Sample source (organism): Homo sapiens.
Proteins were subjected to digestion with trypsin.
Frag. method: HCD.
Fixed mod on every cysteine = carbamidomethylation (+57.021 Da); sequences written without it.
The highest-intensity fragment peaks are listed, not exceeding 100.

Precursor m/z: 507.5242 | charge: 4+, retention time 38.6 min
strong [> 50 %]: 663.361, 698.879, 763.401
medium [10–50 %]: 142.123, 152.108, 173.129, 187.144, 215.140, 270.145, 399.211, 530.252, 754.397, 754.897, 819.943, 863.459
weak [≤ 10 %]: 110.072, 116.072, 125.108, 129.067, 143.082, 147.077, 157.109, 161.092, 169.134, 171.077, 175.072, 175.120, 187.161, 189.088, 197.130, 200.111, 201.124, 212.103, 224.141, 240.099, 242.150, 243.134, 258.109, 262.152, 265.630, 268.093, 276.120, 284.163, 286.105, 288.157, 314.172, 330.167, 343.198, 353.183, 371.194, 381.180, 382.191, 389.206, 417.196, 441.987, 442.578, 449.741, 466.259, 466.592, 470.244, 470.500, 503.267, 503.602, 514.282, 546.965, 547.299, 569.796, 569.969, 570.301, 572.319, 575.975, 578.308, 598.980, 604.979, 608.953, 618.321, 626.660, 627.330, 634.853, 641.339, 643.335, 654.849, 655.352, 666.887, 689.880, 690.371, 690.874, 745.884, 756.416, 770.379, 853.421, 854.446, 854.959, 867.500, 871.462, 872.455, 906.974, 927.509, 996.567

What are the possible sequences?
LTSSLEAGLQRDLLMHSR [99%]

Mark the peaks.
imm. H (110.072); internal-AG (129.067); internal-SS-CO (147.077); y1-H2O (157.109); internal-TS-CO (161.092); internal-TS-H2O (171.077); internal-SL-CO (173.129); internal-SS (175.072); y1 (175.120); a2 (187.144); internal-TS (189.088); b2-H2O (197.130); y3(2+) (200.111); internal-SL (201.124); b2 (215.140); internal-EAG-H2O (240.099); internal-LQ (242.150); internal-LE (243.134); internal-EAG (258.109); y2 (262.152); y4(2+) (265.630); internal-SSL-H2O (270.145); internal-TSS (276.120); b3-H2O (284.163); internal-SSL (288.157); internal-LEA (314.172); internal-SLE (330.167); b4-H2O (371.194); internal-LMH (382.191); b4 (389.206); y3 (399.211); y11(3+) (442.578); y12(3+) (466.259); p-NH3(4+) (503.267); y8(2+) (514.282); y4 (530.252); y14(3+) (546.965); y14(3+) isotope (547.299); y9-NH3(2+) (569.796); y15(3+) (575.975); y9(2+) (578.308); b17(3+) (618.321); b12-H2O(2+) (627.330); y10(2+) (634.853); y5 (643.335); y11-NH3(2+) (654.849); y11(2+) (663.361); y12-H2O(2+) (689.880); y12-NH3(2+) (690.371); y12-NH3(2+) isotope (690.874); y12(2+) (698.879); y13-H2O(2+) (754.397); y13-H2O(2+) isotope (754.897); y6 (756.416); y13(2+) (763.401); y14(2+) (819.943); y15(2+) (863.459); y16(2+) (906.974)

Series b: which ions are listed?
b2, b4 and b17.

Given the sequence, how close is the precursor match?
+2.3 ppm, based on a calculated m/z of 507.5230.

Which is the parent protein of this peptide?
Vacuolar protein sorting-associated protein 11 homolog (VPS11, Q9H270), residues 921 to 938.